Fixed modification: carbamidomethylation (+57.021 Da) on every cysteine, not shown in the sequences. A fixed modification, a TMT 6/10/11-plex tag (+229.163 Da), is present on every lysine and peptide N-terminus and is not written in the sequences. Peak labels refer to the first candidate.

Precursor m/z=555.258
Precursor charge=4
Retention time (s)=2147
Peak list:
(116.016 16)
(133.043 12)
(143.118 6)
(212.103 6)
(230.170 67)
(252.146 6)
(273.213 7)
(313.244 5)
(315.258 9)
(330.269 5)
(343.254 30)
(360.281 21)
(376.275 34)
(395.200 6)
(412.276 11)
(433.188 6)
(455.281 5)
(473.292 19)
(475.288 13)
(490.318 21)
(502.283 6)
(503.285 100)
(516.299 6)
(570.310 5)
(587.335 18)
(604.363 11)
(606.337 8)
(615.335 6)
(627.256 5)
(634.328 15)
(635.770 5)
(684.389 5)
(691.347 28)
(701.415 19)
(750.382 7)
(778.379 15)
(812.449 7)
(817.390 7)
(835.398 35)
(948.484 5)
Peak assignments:
- 376.275: y1+ +K
- 490.318: y2+ +N
- 604.363: y3+ +N
- 701.415: y4+ +P
- 635.770: y8++
- 343.254: b1+ +L
- 503.285: b2+ +C
- 634.328: b3+ +M
- 691.347: b4+ +G
- 778.379: b5+ +S
- 835.398: b6+ +G
- 948.484: b7+ +L
- 473.292: y2-NH3+
- 587.335: y3-NH3+
- 684.389: y4-NH3+
- 627.256: y8-NH3++
- 817.390: b6-H2O+
- 315.258: a1+
- 475.288: a2+
- 750.382: a5+
- 212.103: internal PN
- 133.043: immonium C(cam)
- 230.170: tag ion
Assignment: LCMGSGLNLCEPNNK with an iron(III) ion in place of three protons (+52.911 Da) (unlocalised) - good
Protein match: Serotransferrin (TF, P02787) | Residues: 516-530 | Organism: Homo sapiens

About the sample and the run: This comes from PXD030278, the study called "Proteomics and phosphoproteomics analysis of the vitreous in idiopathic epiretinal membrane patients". The sample derives from Homo sapiens. Sample details: material: vitreous humor. Proteins were digested with trypsin. Instrument and fragmentation method: Orbitrap Exploris 480, HCD.